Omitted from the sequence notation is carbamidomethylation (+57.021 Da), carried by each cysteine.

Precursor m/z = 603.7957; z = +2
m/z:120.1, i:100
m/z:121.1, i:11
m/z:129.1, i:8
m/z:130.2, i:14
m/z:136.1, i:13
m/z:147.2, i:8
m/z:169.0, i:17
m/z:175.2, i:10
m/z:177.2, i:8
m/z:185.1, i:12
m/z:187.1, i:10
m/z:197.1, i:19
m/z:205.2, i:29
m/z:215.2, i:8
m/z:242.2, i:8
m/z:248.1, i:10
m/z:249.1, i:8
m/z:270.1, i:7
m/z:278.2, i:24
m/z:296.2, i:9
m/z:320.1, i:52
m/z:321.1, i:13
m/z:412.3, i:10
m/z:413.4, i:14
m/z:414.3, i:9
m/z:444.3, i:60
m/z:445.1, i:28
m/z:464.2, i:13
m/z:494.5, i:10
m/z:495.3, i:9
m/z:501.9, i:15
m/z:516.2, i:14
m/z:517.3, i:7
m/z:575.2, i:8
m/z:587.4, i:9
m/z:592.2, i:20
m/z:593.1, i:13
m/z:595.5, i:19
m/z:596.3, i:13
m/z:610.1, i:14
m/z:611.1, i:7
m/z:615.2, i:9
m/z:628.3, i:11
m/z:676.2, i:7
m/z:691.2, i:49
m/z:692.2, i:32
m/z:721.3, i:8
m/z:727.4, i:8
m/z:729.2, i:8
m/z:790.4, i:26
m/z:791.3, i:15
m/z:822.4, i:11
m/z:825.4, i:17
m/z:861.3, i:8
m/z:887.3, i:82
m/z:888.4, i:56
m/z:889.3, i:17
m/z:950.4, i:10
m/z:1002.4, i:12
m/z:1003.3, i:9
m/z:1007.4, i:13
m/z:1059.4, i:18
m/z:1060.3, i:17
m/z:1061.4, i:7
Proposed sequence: FGDPVVQADMK
Confidence: confident
Modified residues: none
Elemental formula: C53H83N13O17S
Calculated mass: 1205.5751 Da
Matched intensity: 48%
Bond coverage: 9 of 10
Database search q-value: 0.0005
Precursor neutral mass: 1205.577 Da
Peaks accounted for: 147.2 (y1), 278.2 (y2), 464.2 (y4), 592.2 (y5), 691.2 (y6), 790.4 (y7), 887.3 (y8), 444.3 (y8++), 1002.4 (y9), 501.9 (y9++), 1059.4 (y10), 205.2 (b2), 320.1 (b3), 516.2 (b5), 615.2 (b6), 129.1 (y1-H2O), 575.2 (y5-NH3), 187.1 (b2-H2O), 177.2 (a2), 791.3 (y7 iso1), 888.4 (y8 iso1), 1003.3 (y9 iso1)

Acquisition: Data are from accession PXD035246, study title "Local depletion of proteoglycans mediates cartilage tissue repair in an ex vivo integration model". The material is from Sus scrofa domesticus. Sample conditions: material: articular cartilage explant; medium: SILAC DMEM with 10% dialyzed FBS, heavy arginine and lysine. The digest was prepared with trypsin. Instrument: Orbitrap Fusion Lumos; fragmentation: HCD. Low-resolution MS/MS; allow 0.5 m/z on fragment masses.